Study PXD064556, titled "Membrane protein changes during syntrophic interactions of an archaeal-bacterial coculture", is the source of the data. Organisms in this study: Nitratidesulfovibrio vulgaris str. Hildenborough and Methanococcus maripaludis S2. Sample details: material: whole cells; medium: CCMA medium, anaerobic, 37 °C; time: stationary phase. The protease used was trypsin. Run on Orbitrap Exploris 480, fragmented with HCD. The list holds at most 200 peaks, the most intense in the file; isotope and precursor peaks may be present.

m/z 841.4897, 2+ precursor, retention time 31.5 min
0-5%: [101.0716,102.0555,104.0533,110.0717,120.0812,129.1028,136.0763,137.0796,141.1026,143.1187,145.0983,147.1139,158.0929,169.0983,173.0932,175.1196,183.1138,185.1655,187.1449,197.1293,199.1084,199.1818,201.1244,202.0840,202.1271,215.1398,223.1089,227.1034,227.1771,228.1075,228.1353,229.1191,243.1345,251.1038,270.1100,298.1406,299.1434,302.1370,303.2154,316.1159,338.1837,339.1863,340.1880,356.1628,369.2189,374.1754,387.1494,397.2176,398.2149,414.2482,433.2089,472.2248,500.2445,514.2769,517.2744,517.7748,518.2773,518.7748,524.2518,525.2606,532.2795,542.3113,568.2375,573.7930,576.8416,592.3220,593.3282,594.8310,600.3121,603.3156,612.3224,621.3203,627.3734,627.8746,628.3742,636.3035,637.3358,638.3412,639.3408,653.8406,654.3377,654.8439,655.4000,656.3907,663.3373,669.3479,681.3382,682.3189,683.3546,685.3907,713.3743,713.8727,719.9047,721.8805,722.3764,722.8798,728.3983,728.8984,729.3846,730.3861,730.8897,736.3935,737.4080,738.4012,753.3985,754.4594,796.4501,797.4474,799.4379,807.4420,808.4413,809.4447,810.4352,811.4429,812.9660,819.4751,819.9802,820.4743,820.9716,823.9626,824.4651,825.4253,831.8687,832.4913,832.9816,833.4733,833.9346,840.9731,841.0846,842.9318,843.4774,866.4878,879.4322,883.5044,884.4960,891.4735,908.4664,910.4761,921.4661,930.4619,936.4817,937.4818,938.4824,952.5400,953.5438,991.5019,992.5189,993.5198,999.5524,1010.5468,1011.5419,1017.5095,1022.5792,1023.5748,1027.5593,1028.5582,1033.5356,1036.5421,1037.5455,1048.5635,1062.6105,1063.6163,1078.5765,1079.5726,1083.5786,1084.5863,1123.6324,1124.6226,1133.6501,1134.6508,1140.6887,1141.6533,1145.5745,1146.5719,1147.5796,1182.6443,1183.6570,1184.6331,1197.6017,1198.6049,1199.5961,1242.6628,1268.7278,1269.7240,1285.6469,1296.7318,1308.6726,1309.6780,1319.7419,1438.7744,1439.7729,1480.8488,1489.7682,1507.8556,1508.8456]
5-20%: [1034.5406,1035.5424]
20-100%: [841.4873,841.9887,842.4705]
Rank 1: LLSDTLREVIQPAAR
Estimated confidence: 0.99
Error: +7.5 ppm; Protein match: Lipoprotein, putative (DVU_0761, Q72E18); Location: 175-189; Precursor neutral mass: 1680.965 Da
Fragment matches:
immonium Q	101.07
immonium E	102.06
y1-NH3	158.09
y1	175.12
a2	199.18
b2	227.18
y7-NH3++	369.22
y4-NH3	397.22
y4	414.25
y5	542.31
y11++	627.37
y11++ isotope	627.87
y11++ 2nd isotope	628.37
y13++	728.40
y13++ isotope	728.90
y7	754.46
precursor-NH3++	832.98
precursor++	841.49
precursor++ isotope	841.99
y8	883.50
y9-NH3	1022.58
y9-NH3 isotope	1023.57
b10-NH3	1123.63
b11	1268.73
b11 isotope	1269.72
y13-NH3	1438.77
y13-NH3 isotope	1439.77
b14	1507.86
Probable co-eluting peptide: EVSDHLKVTLNSYPEAVIADYR (3+), giving b2 229.12, y2 338.18, y4 524.25, b5 568.24, y5 637.34, y7 807.44, y8 936.48, y9 1033.54